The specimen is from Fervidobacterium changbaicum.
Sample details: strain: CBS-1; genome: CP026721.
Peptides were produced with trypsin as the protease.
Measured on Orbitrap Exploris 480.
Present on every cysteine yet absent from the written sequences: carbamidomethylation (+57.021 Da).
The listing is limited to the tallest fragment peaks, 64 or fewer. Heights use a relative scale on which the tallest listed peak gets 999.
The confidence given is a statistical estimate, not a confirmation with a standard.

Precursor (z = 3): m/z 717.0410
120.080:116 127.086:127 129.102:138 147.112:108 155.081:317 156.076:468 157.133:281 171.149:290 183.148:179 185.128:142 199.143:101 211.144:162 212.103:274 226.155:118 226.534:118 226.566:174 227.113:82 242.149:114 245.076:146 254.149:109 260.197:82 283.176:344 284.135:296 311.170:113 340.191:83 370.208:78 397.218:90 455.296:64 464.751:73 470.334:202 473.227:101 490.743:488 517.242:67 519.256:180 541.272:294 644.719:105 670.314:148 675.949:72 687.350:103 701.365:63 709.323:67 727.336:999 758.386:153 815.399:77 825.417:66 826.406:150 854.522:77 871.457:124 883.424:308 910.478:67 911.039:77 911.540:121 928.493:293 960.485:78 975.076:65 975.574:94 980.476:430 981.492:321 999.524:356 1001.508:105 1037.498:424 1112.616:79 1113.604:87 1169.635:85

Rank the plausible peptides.
AIGAGLAM[Oxidation]GIGAIGPGVGEGSIGAH
How sure: 99%

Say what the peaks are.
{"156.076": "y1", "227.113": "y2", "284.135": "y3", "397.218": "y4", "541.272": "y6", "670.314": "y7", "727.336": "y8", "826.406": "y9", "883.424": "y10", "980.476": "y11", "490.743": "y11++", "1037.498": "y12", "519.256": "y12++", "185.128": "b2", "242.149": "b3", "370.208": "b5", "701.365": "b8", "758.386": "b9", "928.493": "b11", "999.524": "b12", "1112.616": "b13", "1169.635": "b14", "709.323": "y8-H2O", "910.478": "b11-H2O", "157.133": "a2", "127.086": "int. GP-CO", "155.081": "int. GP", "212.103": "int. GPG", "254.149": "int. PGV", "311.170": "int. GPGV"}

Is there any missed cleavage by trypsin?
None.

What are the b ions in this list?
b2, b3, b5, b8, b9, b11, b12, b13 and b14.

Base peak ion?
The annotation at m/z 727.336 is y8, which stands for the last 8 residues (GEGSIGAH), charge 1+.

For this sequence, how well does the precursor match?
Calculated m/z: 717.0405; error: +0.7 ppm.